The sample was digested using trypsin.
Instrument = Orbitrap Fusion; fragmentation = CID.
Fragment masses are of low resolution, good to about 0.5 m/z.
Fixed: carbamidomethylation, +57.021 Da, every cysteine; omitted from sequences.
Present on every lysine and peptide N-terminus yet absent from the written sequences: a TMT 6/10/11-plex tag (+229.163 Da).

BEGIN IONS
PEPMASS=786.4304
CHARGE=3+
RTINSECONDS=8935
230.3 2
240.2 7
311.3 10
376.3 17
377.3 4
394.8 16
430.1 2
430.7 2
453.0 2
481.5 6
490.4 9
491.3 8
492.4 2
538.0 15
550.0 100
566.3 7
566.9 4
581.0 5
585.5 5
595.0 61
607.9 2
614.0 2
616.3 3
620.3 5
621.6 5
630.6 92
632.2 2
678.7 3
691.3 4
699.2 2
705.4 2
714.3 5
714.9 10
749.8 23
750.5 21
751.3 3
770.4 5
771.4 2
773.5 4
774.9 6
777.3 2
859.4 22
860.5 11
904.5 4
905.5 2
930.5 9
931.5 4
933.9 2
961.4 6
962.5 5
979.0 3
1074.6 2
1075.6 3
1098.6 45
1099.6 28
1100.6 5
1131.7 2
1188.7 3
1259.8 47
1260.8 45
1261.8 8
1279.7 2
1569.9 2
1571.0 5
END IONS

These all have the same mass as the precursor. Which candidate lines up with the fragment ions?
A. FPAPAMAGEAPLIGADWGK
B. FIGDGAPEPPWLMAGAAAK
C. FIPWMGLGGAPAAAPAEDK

FIPWMGLGGAPAAAPAEDK, option C. Per candidate, the matched b and y ions number 2 for A, 6 for B and 22 for C.

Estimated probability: 99%
Fragment annotation:
y1 376.3
y3 620.3
y4 691.3
y5(2+) 394.8
y6 859.4
y7 930.5
y9 1098.6
y9(2+) 550.0
y10(2+) 585.5
y11(2+) 614.0
b1 377.3
b2 490.4
b4 773.5
b5 904.5
b6 961.4
b7 1074.6
b7(2+) 538.0
b8 1131.7
b9 1188.7
b9(2+) 595.0
b10 1259.8
b10(2+) 630.6
b13(2+) 749.8
b14 1569.9
y5-18 770.4
b12-18(2+) 705.4
y6 13C 860.5
b5 13C 905.5
y7 13C 931.5
y9 13C 1099.6
b10 13C 1260.8